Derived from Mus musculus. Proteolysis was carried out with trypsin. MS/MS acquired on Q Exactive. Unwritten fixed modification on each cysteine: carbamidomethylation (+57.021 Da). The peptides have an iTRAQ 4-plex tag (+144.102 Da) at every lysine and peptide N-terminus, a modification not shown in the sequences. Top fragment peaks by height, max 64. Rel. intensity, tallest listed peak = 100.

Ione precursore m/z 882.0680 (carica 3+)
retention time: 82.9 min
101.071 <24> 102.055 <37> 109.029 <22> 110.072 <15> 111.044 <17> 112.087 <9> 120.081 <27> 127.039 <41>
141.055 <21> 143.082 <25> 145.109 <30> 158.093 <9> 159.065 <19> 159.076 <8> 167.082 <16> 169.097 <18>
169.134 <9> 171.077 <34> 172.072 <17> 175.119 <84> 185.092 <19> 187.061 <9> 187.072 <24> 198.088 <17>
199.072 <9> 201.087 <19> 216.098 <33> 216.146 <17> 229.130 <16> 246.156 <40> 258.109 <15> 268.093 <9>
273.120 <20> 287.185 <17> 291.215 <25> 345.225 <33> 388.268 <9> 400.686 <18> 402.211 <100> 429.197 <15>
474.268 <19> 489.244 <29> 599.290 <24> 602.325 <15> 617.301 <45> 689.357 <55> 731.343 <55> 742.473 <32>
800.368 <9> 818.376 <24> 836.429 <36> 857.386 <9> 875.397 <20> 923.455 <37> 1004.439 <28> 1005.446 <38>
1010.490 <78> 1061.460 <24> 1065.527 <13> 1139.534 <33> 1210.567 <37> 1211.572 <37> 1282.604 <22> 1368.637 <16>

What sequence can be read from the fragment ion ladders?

The precursor m/z of 882.0680 at charge 3+ translates to a neutral mass of 2643.182 Da.

y fragments, read from the C-terminus, starting with one water and one proton (19.018):
y1 175.119: +156.101 = R
y2 246.156: +71.037 = A
y3 345.225: +99.069 = V
y4 474.268: +129.043 = E
y5 602.325: +128.057 = Q
y6 689.357: +87.032 = S
y7 836.429: +147.072 = F
y8 923.455: +87.026 = S
y9 1010.490: +87.035 = S
y10 1139.534: +129.044 = E
y11 1210.567: +71.033 = A
y13 1368.637: +158.070 = a gap that fits A + S, or G + T (order open)
Step from the final y ion to the whole peptide (MH+): 1275.55 = a gap that this step does not resolve

From the N-terminus, the b series, with one proton (1.007) as its origin:
b1 216.146: +215.139 = A with the terminal +144.10
b2 287.185: +71.039 = A
b3 402.211: +115.026 = D
b4 489.244: +87.033 = S
b5 617.301: +128.057 = Q
b6 731.343: +114.042 = N
b7 818.376: +87.033 = S
b8 875.397: +57.021 = G
b9 1004.439: +129.042 = E
b10 1061.460: +57.021 = G

The complement of y 1368.637 lies 215.10 from b 1061.460: a gap that fits N + T, or Q + S (order open)

What the steps support is AADSQNSGEG<gap 215.10><gap 158.070>AESSFSQEVAR; they leave the rest open.

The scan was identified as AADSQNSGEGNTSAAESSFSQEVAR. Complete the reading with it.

215.10: NT, 215.091 by calculation
158.070: SA, 158.069 by calculation
Calculated mass 2643.177 Da; observed 2643.182 Da.

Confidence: 0.99
Assignments:
m/z 101.071: imm(Q)
m/z 102.055: imm(E)
m/z 112.087: imm(R-NH3)
m/z 120.081: imm(F)
m/z 143.082: internal AA
m/z 145.109: whole tag
m/z 158.093: y1-NH3
m/z 159.076: internal SA
m/z 172.072: internal GN
m/z 175.119: y1
m/z 187.072: internal AD
m/z 198.088: internal SQ-H2O
m/z 201.087: internal AE
m/z 216.098: internal SQ
m/z 216.146: b1
m/z 229.130: y2-NH3
m/z 246.156: y2
m/z 258.109: internal QE
m/z 273.120: internal GNT
m/z 287.185: b2
m/z 345.225: y3
m/z 402.211: b3
m/z 474.268: y4
m/z 489.244: b4
m/z 599.290: b5-H2O
m/z 602.325: y5
m/z 617.301: b5
m/z 689.357: y6
m/z 731.343: b6
m/z 800.368: b7-H2O
m/z 818.376: b7
m/z 836.429: y7
m/z 857.386: b8-H2O
m/z 875.397: b8
m/z 923.455: y8
m/z 1004.439: b9
m/z 1005.446: y20-H2O 2+
m/z 1010.490: y9
m/z 1061.460: b10
m/z 1139.534: y10
m/z 1210.567: y11
m/z 1211.572: y11 13C
m/z 1368.637: y13